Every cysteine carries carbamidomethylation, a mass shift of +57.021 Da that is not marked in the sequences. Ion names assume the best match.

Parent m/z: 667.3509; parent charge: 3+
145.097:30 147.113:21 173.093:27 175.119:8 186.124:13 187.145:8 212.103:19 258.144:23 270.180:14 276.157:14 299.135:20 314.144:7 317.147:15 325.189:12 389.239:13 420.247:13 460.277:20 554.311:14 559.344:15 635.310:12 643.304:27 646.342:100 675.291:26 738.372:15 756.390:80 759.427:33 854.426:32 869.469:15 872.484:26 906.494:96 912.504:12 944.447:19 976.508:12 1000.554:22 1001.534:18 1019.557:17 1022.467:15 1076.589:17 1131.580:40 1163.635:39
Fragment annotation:
mz,ion
147.113,y(1)+
276.157,y(2)+
389.239,y(3)+
460.277,y(4)+
559.344,y(5)+
872.484,y(8)+
1131.580,y(11)+
643.304,b(6)+
756.390,b(7)+
869.469,b(8)+
258.144,y(2)-H2O+
738.372,b(7)-H2O+
314.144,int NAQ
325.189,int PNI
Interpretation: DTSKPNIIMGANAQVALEK
Probability correct: 99%
Modified residues: none | Formula: C85H146N24O29S | Share of listed intensity explained: 34% | Bonds covered: 9 of 18 | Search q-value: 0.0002 | Residues the ladder does not order: D1-N6, M9-A11, N12-Q14

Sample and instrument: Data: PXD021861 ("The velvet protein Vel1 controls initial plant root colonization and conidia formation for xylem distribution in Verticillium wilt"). The origin of the sample is Verticillium dahliae JR2. Sample details: strain: JR2; material: mycelium; medium: potato dextrose medium; time: 72 h growth; extract: GFP-Trap affinity pull-down. Cleaved with trypsin. MS/MS acquired on Q Exactive HF. The software merged each recognised isotope cluster into one peak at charge 1.